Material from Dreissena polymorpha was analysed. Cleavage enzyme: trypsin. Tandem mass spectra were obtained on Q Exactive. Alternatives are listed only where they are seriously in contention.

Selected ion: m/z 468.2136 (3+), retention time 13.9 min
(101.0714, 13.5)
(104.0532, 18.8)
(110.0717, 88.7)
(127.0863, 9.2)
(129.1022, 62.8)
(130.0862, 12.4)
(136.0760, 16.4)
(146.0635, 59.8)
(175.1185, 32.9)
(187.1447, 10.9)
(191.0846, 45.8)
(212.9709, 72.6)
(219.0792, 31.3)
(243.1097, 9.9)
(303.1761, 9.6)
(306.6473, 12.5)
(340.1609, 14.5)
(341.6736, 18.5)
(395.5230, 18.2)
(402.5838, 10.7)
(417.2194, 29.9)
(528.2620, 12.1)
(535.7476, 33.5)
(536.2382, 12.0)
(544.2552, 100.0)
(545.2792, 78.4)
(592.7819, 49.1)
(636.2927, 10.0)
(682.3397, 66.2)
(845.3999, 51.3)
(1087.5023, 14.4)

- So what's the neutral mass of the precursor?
  In daltons, 1401.619, from (m/z − 1.00728) × 3.

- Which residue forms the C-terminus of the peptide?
  Arginine, written R.

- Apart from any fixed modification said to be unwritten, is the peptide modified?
  Modifications to report: none.

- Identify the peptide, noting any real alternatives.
  MSPGGQYHQNQR (0.99)

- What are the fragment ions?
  {"544.26": "y9 2+", "110.07": "immonium H", "545.28": "y4", "682.34": "y5", "845.40": "y6", "592.78": "y10 2+", "191.08": "a2", "535.75": "y9-NH3 2+", "175.12": "y1", "219.08": "b2", "417.22": "y3", "104.05": "immonium M", "341.67": "y5 2+", "395.52": "y10 3+", "136.08": "immonium Y", "340.16": "internal PGGQ", "1087.50": "y9", "101.07": "immonium Q", "636.29": "y11 2+", "243.11": "internal QN", "303.18": "y2"}